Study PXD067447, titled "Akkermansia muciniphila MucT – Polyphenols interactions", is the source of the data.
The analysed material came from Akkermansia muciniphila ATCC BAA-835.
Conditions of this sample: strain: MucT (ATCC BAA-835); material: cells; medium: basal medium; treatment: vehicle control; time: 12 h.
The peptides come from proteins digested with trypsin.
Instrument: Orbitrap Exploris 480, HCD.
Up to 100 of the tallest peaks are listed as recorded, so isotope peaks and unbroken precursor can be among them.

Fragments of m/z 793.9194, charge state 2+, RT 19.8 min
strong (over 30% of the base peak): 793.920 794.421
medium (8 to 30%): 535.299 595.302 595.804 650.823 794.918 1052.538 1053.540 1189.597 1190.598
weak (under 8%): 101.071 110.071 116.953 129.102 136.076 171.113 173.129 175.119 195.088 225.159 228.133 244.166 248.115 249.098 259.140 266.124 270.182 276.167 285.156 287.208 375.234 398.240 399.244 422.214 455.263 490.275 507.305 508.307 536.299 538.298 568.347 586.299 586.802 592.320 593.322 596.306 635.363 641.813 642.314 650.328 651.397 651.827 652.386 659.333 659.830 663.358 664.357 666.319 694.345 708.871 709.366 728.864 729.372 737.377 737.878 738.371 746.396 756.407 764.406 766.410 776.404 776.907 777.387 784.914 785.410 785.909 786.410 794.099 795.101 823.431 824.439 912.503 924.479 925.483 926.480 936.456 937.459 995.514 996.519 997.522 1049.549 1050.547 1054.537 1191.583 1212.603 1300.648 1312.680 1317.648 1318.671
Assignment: IGVQHGATGDIYVTR
How sure: 99%
PTMs: none; Monoisotopic mass: 1585.8213 Da; Bonds covered: 14 of 14; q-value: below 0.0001; From protein: Putative glutamine transport system permease protein GlnP (Amuc_1446, B2UKZ5); Residues: 138-152; Species: Akkermansia muciniphila; Precursor neutral mass: 1585.824 Da
What each peak is: 794.421 [prec^2 M+1] | 793.920 [prec^2] | 1052.538 [y10] | 794.918 [prec^2 M+2] | 1053.540 [y10 M+1] | 1189.597 [y11] | 595.302 [y11^2] | 595.804 [y11^2 M+1] | 1190.598 [y11 M+1] | 650.823 [y12-17^2] | 535.299 [b5] | 785.410 [prec-17^2] | 924.479 [y8] | 507.305 [a5] | 995.514 [y9] | 650.328 [y12-18^2] | 823.431 [y7] | 784.914 [prec-18^2] | 737.377 [y14^2] | 785.909 [prec-17^2 M+1] | 737.878 [y14^2 M+1] | 398.240 [b4] | 110.071 [Imm-H] | 996.519 [y9 M+1] | 175.119 [y1] | 936.456 [b10] | 663.358 [b7] | 592.320 [b6] | 925.483 [y8 M+1] | 1054.537 [y10 M+2] | 659.333 [y12^2] | 270.182 [b3] | 101.071 [Imm-Q] | 596.306 [y11^2 M+2] | 536.299 [b5 M+1] | 824.439 [y7 M+1] | 708.871 [y13^2] | 1317.648 [y12] | 659.830 [y12^2 M+1] | 538.298 [y4] | 508.307 [a5 M+1] | 276.167 [y2] | 764.406 [b8] | 937.459 [b10 M+1] | 729.372 [y14-17^2 M+1] | 266.124 [int. QH] | 375.234 [y3] | 285.156 [int. GVQ] | 228.133 [int. VQ] | 171.113 [b2] | 422.214 [int. GVQH] | 786.410 [prec-17^2 M+2] | 586.299 [y11-18^2] | 766.410 [y6] | 664.357 [b7 M+1] | 728.864 [y14-17^2] | 593.322 [b6 M+1] | 997.522 [y9 M+2] | 1212.603 [b12] | 195.088 [int. HG] | 259.140 [y2-17] | 746.396 [b8-18] | 586.802 [y11-18^2 M+1] | 399.244 [b4 M+1] | 136.076 [Imm-Y] | 926.480 [y8 M+2] | 635.363 [a7]